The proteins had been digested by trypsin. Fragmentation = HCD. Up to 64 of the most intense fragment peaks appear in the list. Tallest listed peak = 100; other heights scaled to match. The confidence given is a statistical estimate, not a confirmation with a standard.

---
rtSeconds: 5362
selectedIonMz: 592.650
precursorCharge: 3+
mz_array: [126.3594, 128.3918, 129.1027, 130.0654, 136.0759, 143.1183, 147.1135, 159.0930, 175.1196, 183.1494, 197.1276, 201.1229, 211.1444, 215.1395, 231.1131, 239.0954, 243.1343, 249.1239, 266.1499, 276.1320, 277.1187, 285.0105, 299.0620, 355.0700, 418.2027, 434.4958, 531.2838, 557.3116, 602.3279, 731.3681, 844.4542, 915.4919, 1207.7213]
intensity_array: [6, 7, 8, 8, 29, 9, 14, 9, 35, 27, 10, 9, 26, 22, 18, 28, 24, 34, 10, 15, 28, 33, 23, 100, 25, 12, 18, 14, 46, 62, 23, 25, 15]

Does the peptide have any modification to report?
None to report.

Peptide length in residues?
A total of 15 residues.

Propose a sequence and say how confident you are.
1. EFVPLFQALEAIQDR (99%)

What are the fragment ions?
ion	m/z
y6	731.3681
y5	602.3279
y1	175.1196
a2	249.1239
b2	277.1187
y8	915.4919
y3	418.2027
y7	844.4542
y4	531.2838
PLFQA internal	557.3116
y4++	266.1499

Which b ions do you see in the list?
b2.

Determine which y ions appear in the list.
y1, y3, y4, y5, y6, y7 and y8.